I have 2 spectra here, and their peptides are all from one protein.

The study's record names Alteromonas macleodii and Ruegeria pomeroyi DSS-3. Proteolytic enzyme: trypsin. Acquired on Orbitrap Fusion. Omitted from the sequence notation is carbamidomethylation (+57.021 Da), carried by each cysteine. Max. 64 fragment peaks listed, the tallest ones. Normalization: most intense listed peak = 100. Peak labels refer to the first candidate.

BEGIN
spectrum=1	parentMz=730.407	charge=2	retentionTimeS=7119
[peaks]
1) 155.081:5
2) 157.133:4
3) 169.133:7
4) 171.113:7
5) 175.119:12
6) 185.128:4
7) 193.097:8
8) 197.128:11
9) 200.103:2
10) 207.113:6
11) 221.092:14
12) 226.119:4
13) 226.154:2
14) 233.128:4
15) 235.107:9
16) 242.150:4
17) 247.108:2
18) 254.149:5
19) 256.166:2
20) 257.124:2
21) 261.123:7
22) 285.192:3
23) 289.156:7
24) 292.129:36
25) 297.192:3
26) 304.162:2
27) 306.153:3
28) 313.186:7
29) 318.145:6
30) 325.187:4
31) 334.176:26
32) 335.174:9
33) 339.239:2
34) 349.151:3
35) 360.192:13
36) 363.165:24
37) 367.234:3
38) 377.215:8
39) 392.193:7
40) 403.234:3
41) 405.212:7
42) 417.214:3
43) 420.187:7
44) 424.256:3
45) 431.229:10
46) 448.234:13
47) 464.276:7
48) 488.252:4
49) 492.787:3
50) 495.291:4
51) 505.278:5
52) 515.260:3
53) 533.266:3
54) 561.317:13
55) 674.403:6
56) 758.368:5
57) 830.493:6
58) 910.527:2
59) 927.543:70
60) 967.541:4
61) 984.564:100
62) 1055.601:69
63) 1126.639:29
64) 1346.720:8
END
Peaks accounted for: {"175.12": "y1 +R", "448.23": "y4 +AAM", "561.32": "y5 +I", "674.40": "y6 +L", "830.49": "y8 +VG", "927.54": "y9 +P", "464.28": "y9++", "984.56": "y10 +G", "492.79": "y10++", "1055.60": "y11 +A", "1126.64": "y12 +A", "1346.72": "y14 +GY", "171.11": "b2 +IG", "334.18": "b3 +Y", "405.21": "b4 +A", "533.27": "b6 +AG", "967.54": "y10-NH3", "515.26": "b6-H2O", "377.22": "a4", "505.28": "a6", "155.08": "internal GP", "157.13": "internal IA-CO", "169.13": "internal PV-CO", "185.13": "internal IA", "193.10": "internal GY-CO", "197.13": "internal PV", "200.10": "internal AAG", "207.11": "internal YA-CO", "221.09": "internal GY", "226.12": "internal AGP", "235.11": "internal YA", "254.15": "internal GPV", "256.17": "internal IAA", "292.13": "internal GYA", "325.19": "internal AGPV", "363.17": "internal GYAA", "367.23": "internal PVGL"}
Candidate peptides:
1. IGYAAGPVGLIAAMR | 99%

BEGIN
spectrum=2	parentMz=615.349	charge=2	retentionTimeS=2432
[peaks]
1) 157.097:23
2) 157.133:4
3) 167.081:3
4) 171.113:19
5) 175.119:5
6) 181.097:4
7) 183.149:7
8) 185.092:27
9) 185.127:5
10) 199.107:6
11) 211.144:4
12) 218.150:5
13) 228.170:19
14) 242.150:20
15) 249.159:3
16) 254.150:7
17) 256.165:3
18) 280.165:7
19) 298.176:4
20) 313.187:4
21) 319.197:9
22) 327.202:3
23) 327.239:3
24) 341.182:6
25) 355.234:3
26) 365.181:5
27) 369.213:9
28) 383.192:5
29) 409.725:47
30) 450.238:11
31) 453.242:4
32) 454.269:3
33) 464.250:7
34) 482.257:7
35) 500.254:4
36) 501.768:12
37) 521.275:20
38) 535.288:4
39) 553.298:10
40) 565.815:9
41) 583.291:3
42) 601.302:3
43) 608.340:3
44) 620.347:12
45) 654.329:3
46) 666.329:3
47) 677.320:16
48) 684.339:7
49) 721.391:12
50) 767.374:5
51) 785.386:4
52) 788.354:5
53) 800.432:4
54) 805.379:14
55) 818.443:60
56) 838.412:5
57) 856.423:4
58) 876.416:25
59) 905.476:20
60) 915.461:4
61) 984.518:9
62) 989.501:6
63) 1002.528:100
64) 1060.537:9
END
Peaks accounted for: {"218.15": "y2 +AK", "319.20": "y3 +T", "450.24": "y4 +M", "521.28": "y5 +A", "620.35": "y6 +V", "721.39": "y7 +T", "818.44": "y8 +P", "409.73": "y8++", "905.48": "y9 +S", "453.24": "y9++", "1002.53": "y10 +P", "501.77": "y10++", "565.82": "y11++ +K", "228.17": "b2 +VK", "800.43": "y8-H2O", "984.52": "y10-H2O", "211.14": "b2-NH3", "157.10": "internal PS-CO", "167.08": "internal PS-H2O", "171.11": "internal VA", "181.10": "internal PT-H2O", "185.09": "internal PS", "199.11": "internal PT", "280.17": "internal PTV-H2O", "298.18": "internal PTV", "313.19": "internal KPS", "369.21": "internal PTVA", "383.19": "internal PSPT", "482.26": "internal PSPTV", "500.25": "internal PTVAM", "553.30": "internal PSPTVA", "601.30": "internal PTVAMT"}
Candidate peptides:
1. VKPSPTVAMTAK | 99%

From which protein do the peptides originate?
Aminotransferase (aspC-2, Q5LTZ6, Ruegeria pomeroyi).

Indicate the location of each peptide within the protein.
VKPSPTVAMTAK (11-22), IGYAAGPVGLIAAMR (248-262).

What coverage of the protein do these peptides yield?
In residues: 27 of 400, or 7%.